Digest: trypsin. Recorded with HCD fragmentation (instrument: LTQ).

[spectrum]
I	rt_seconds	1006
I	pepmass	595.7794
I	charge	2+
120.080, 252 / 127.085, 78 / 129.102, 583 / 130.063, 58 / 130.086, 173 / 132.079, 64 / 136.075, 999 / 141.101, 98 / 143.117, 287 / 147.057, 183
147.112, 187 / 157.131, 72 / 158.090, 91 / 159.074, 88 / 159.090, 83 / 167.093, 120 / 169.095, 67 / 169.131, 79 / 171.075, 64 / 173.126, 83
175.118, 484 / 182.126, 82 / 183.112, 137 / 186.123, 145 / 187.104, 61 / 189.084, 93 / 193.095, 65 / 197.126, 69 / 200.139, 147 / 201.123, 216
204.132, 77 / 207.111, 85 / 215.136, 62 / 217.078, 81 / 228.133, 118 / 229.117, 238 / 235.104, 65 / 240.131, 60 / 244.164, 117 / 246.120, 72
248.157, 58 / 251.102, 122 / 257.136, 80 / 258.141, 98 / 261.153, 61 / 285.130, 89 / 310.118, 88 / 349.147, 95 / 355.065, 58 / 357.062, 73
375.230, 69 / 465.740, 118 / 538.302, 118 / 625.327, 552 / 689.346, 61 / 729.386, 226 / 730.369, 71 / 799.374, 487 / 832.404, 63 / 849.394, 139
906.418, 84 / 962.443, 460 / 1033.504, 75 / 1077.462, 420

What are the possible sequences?
IDYC(pam)SYTVR, 90%

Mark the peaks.
136.08 -> imm Y, 625.33 -> y(5), 799.37 -> y(6), 175.12 -> y(1), 962.44 -> y(7), 1077.46 -> y(8), 229.12 -> b(2), 201.12 -> a(2), 251.10 -> int SY, 538.30 -> y(4), 158.09 -> y(1)-17, 375.23 -> y(3)

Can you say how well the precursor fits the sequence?
A theoretical m/z of 595.7792 puts the error at +0.4 ppm.